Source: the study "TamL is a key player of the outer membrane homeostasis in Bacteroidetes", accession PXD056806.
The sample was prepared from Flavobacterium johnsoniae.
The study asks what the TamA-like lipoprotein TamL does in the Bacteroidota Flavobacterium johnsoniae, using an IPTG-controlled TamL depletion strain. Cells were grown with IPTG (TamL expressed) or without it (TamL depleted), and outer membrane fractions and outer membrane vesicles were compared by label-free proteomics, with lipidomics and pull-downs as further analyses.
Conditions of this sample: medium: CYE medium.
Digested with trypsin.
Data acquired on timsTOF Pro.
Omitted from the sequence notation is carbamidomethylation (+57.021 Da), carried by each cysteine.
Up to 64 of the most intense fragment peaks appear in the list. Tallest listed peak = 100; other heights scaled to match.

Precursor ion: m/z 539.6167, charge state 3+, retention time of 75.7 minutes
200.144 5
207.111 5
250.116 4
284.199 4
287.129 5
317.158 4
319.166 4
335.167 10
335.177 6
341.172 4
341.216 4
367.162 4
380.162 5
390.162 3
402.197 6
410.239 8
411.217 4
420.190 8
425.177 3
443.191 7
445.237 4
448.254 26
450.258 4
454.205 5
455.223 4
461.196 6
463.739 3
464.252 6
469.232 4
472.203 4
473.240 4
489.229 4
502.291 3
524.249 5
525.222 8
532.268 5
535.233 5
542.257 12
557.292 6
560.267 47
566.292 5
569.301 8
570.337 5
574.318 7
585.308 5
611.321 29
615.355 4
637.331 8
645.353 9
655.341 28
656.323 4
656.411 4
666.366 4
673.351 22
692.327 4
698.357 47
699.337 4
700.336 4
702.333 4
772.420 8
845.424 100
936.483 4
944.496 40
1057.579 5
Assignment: ASSSQVLVFSYIGMK (confident, 99%)
Elemental formula: C73H117N17O22S; Theoretical neutral mass: 1615.8280 Da; Cleavages seen: 8 of 14; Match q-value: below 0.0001; Order taken from the database: A1-Q5, G13-K15
Peaks accounted for:
200.144 5 unknown
207.111 5 unknown
250.116 4 unknown
284.199 4 unknown
287.129 5 unknown
317.158 4 unknown
319.166 4 unknown
335.167 10 unknown
335.177 6 y3
341.172 4 y6-NH3^2
341.216 4 int. QVL
367.162 4 unknown
380.162 5 unknown
390.162 3 int. SSSQ
402.197 6 int. SSQV
410.239 8 unknown
411.217 4 unknown
420.190 8 unknown
425.177 3 unknown
443.191 7 b5-H2O
445.237 4 unknown
448.254 26 y4
450.258 4 unknown
454.205 5 unknown
455.223 4 unknown
461.196 6 b5
463.739 3 y8-H2O^2
464.252 6 unknown
469.232 4 unknown
472.203 4 unknown
473.240 4 unknown
489.229 4 unknown
502.291 3 unknown
524.249 5 unknown
525.222 8 unknown
532.268 5 unknown
535.233 5 unknown
542.257 12 b6-H2O
557.292 6 unknown
560.267 47 b6
566.292 5 unknown
569.301 8 unknown
570.337 5 unknown
574.318 7 unknown
585.308 5 unknown
611.321 29 y5
615.355 4 unknown
637.331 8 unknown
645.353 9 a7
655.341 28 b7-H2O
656.323 4 b7-NH3
656.411 4 unknown
666.366 4 unknown
673.351 22 b7
692.327 4 unknown
698.357 47 y6
699.337 4 unknown
700.336 4 unknown
702.333 4 unknown
772.420 8 b8
845.424 100 y7
936.483 4 unknown
944.496 40 y8
1057.579 5 y9